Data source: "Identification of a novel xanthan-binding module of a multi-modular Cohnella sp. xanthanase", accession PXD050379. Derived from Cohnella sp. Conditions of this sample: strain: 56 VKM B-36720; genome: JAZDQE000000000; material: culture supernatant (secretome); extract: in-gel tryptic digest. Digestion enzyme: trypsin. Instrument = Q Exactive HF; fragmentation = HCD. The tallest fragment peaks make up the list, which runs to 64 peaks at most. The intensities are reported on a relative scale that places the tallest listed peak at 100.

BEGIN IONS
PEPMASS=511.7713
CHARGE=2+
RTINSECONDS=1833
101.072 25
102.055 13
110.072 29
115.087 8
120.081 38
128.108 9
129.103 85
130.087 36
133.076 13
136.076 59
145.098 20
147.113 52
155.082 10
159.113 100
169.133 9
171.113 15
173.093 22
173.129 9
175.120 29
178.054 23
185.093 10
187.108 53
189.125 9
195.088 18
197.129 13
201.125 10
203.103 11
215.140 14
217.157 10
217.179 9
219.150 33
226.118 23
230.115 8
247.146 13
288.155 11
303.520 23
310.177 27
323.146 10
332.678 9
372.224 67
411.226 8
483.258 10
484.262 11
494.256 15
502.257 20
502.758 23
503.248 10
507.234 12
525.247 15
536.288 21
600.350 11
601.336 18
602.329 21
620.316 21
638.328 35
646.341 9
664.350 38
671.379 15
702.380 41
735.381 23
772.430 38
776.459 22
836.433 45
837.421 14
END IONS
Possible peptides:
#1 SVTAQTLM(+15.99)R (highly likely, 95%)
PTMs: oxidation on M8; Calculated monoisotopic mass: 1021.5226 Da; Matched intensity: 29%; Bond coverage: 5 of 8
Peak identities:
101.072	imm(Q)
159.113	a2
175.120	y1
187.108	b2
288.155	b3
332.678	y5++
502.758	precursor-H2O++
536.288	y4
600.350	y5-CH4SO
646.341	y5-H2O
664.350	y5
735.381	y6
772.430	y7-CH4SO
836.433	y7